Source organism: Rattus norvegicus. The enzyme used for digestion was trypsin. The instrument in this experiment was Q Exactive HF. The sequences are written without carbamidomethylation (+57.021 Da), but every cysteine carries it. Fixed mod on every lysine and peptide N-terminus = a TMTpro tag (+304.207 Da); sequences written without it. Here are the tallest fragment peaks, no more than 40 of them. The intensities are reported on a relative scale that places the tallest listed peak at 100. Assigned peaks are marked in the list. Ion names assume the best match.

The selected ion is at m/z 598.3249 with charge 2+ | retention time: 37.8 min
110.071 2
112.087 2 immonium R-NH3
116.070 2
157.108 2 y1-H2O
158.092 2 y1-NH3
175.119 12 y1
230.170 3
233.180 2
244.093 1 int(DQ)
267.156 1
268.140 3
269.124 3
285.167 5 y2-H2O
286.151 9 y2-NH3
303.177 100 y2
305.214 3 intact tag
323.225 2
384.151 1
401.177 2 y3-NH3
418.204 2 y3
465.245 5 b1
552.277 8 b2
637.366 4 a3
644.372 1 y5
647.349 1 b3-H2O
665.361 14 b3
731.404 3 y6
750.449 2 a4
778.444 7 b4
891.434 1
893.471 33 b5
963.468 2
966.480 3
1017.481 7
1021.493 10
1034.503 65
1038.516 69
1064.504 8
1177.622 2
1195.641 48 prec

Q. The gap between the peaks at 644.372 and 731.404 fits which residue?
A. It works out to 87.032, which fits serine (S) (residue mass 87.032).

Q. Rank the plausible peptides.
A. CSLIDQR (prob. 0.99)

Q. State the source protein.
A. CD166 antigen (Alcam, O35112), residues 313 to 319.